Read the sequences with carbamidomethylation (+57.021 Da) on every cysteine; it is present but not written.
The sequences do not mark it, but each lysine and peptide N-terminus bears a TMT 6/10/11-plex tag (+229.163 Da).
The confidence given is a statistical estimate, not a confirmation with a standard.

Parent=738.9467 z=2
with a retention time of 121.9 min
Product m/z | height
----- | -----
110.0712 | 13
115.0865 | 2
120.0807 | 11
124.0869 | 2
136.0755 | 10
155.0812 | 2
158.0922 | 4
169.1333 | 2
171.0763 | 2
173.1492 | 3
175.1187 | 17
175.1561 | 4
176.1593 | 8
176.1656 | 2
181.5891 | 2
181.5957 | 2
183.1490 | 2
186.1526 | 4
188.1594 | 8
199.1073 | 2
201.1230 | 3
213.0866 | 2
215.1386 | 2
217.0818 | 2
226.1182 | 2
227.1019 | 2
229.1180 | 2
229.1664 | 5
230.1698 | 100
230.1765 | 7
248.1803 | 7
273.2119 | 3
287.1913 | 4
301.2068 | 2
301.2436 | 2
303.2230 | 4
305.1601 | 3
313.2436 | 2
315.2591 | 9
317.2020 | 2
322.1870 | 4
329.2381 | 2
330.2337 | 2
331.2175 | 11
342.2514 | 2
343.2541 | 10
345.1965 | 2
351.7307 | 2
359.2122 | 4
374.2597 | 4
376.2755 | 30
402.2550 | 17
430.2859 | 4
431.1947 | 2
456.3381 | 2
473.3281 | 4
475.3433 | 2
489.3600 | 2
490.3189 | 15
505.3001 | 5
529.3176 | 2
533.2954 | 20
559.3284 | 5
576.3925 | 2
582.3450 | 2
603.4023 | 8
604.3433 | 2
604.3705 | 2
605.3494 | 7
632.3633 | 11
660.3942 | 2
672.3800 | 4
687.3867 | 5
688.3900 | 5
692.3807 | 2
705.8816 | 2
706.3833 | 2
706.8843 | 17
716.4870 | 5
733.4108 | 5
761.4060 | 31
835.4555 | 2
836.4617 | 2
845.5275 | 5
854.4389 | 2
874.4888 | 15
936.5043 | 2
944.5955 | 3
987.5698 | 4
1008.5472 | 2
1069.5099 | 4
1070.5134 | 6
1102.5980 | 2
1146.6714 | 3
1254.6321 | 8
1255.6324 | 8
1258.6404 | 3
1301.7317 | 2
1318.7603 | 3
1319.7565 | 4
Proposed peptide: TAMVELINK
Probability: 0.99
Mods: only the fixed ones
Elemental formula: C60[13C]8H119N13[15N]2O18S
Calculated mass: 1475.8787 Da
Bonds covered: 8 of 8
Fragment assignments: tag ion at 230.1698, a1 at 303.2230, b1 at 331.2175, a2 at 374.2597, y1 at 376.2755, b2 at 402.2550, internal AMVE at 431.1947, y2 at 490.3189, a3 at 505.3001, y7-H2O^2 at 529.3176, b3 at 533.2954, y3 at 603.4023, a4 at 604.3705, b4 at 632.3633, y4 at 716.4870, a5 at 733.4108, b5 at 761.4060, y5 at 845.5275, b6 at 874.4888, y6 at 944.5955, b7 at 987.5698, y8 at 1146.6714

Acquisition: The sample is from Sus scrofa domesticus. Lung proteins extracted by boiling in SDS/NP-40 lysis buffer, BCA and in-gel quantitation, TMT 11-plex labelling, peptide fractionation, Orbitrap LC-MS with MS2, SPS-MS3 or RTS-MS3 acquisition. Sample details: material: lung tissue; tmt mix: control and hydrogen sulfide inhalation lung samples; fraction: fraction 4. Protease for the digest: trypsin. Spectra were recorded on Orbitrap Fusion Lumos using HCD fragmentation.